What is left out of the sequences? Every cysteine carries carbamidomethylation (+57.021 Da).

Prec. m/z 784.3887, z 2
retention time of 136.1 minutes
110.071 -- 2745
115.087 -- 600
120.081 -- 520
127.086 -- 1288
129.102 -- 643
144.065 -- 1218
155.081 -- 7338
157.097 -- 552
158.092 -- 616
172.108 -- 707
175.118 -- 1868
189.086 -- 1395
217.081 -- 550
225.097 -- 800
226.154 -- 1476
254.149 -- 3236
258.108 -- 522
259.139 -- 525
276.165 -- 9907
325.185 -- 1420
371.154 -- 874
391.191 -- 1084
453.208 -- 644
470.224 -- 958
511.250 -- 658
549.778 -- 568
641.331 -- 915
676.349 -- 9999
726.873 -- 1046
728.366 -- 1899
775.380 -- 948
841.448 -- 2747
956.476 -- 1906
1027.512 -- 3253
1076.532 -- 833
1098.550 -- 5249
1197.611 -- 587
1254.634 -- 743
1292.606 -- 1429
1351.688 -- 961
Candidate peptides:
1. DTPGVAADLSHIDTR (99%)
Calculated monoisotopic mass: 1566.7638 Da
Intensity explained: 93%
Bonds covered: 13 of 14
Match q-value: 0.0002
Protein: Malate dehydrogenase (bma-mdh-2, A0A0H5SP26)
Location: 102-116
Species: Brugia malayi
Order not fixed by the main ion series: H11-I12
Fragment matches:
110.07 → imm(H)
127.09 → int(PG-CO)
129.10 → int(GV-CO)
155.08 → int(PG)
157.10 → int(GV)
158.09 → y1-NH3+
175.12 → y1+
189.09 → a2+
217.08 → b2+
225.10 → int(SH)
254.15 → int(PGV)
258.11 → int(AAD)
259.14 → y2-NH3+
276.17 → y2+
325.19 → int(PGVA)
371.15 → b4+
391.19 → y3+
453.21 → int(DLSH)
470.22 → b5+
511.25 → int(PGVAAD)
549.78 → y10++
641.33 → y5+
676.35 → y13++
726.87 → y14++
728.37 → y6+
775.38 → p-H2O++
841.45 → y7+
956.48 → y8+
1027.51 → y9+
1098.55 → y10+
1197.61 → y11+
1254.63 → y12+
1292.61 → b13+
1351.69 → y13+

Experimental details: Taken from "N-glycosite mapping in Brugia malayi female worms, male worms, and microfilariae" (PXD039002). Sample species: Brugia malayi. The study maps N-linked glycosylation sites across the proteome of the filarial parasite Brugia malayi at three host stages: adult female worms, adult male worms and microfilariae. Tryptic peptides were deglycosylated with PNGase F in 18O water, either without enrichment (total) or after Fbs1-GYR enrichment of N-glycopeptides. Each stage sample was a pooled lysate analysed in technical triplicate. Sample conditions: material: whole worms; time: adult male; treatment: PNGase F deglycosylation in 18O water; extract: total tryptic peptides (no enrichment). Digestion of the proteins employed trypsin. Spectra were acquired on Q Exactive.